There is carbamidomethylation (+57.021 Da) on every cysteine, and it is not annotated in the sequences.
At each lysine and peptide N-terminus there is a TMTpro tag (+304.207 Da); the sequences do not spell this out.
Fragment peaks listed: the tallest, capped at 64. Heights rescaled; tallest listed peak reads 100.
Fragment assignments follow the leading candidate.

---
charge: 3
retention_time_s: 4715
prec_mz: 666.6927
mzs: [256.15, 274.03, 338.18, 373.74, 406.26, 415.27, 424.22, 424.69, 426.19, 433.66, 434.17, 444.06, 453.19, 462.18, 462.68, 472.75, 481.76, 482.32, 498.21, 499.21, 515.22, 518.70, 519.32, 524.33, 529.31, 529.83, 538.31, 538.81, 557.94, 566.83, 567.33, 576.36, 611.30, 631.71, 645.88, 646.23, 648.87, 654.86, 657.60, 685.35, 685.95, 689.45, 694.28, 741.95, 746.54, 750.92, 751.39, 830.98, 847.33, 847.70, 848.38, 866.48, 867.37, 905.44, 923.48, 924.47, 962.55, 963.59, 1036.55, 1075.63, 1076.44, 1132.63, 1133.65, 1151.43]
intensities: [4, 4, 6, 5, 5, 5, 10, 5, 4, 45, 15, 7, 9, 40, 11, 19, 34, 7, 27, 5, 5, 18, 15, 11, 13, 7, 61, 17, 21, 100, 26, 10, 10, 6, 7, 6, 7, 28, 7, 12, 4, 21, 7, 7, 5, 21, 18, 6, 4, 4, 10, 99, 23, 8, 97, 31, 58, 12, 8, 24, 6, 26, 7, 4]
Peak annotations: 338.18 y2 +YR; 498.21 y3 +C; 611.30 y4 +I; 866.48 y7 +PTG; 433.66 y7 2+; 923.48 y8 +G; 462.18 y8 2+; 1036.55 y9 +I; 518.70 y9 2+; 1151.43 y10 +D; 406.26 b1 +T; 519.32 b2 +I; 689.45 b4 +GL; 746.54 b5 +G; 424.22 b6 2+ +T; 962.55 b7 +D; 481.76 b7 2+; 1075.63 b8 +I; 538.31 b8 2+; 1132.63 b9 +G; 566.83 b9 2+; 750.92 b13 2+; 830.98 b14 2+ +C; 848.38 y7-H2O; 905.44 y8-H2O; 453.19 y8-H2O 2+; 529.31 b8-H2O 2+; 557.94 b9-H2O 2+; 685.35 b12-H2O 2+; 741.95 b13-H2O 2+; 576.36 b3 or y10 2+; 499.21 y3 iso1; 867.37 y7 iso1; 924.47 y8 iso1; 963.59 b7 iso1; 1076.44 b8 iso1; 1133.65 b9 iso1
Ranked matches:
- TIGLGTDIGPTGICYR (99%)
Modifications: only the fixed ones; Precursor mass error: -0.7 ppm; Explained intensity: 79%; Bond coverage: 11 of 15; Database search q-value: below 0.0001; From protein: Putative sugar binding secreted protein (KY5_2940, A0A291Q8S2); Position in protein: 156-171; Taxon: Streptomyces formicae; Precursor neutral mass: 1997.056 Da; Residues whose order the peaks leave open: G3-L4, P10-G12, Y15-R16

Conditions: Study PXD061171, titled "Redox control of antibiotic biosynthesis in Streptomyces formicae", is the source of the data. Source species: Streptomyces formicae. Protease used: trypsin. Run on Orbitrap Eclipse, fragmented with CID. The fragment scans are low resolution (about ±0.5 m/z).